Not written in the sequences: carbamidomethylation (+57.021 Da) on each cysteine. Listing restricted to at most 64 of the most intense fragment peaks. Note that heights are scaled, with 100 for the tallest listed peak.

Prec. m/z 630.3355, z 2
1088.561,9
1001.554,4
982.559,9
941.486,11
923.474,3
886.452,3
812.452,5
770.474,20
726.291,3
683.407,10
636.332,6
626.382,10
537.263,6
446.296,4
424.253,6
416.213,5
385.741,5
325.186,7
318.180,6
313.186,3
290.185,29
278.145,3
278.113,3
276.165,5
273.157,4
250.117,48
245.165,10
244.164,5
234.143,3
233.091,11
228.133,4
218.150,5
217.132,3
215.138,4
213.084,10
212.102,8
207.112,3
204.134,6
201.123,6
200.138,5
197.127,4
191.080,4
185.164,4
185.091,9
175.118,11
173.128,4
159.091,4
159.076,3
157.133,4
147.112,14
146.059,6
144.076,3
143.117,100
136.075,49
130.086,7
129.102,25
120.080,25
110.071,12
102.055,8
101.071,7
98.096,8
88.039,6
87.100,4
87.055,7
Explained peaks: 147.112 [y1+], 234.143 [y2+], 446.296 [y4+], 770.474 [y7+], 385.741 [y7++], 982.559 [y9+], 278.113 [b2+], 129.102 [y1-H2O+], 130.086 [y1-NH3+], 87.055 [a1+], 250.117 [a2+], 325.186 [int. PNI], 424.253 [int. PNIV], 537.263 [int. PDPNI], 636.332 [int. PDPNIV], 88.039 [D immonium], 136.075 [Y immonium]
Candidate sequences: {"NYPDPNIVISK": "99%"}
Chemical formula: C57H90N14O18 | Calculated mass: 1258.6558 Da | Share of listed intensity explained: 35% | Protein match: isoleucine--tRNA ligase (PTTT1_LOCUS22731, A0A8J9X4S7) | Species: Phaeodactylum tricornutum

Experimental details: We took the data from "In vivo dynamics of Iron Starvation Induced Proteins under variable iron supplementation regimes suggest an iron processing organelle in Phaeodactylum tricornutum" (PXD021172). The origin of the sample is Phaeodactylum tricornutum. Sample details: material: cells. Enzyme used for proteolysis: trypsin. The measurements were made on Q Exactive Plus.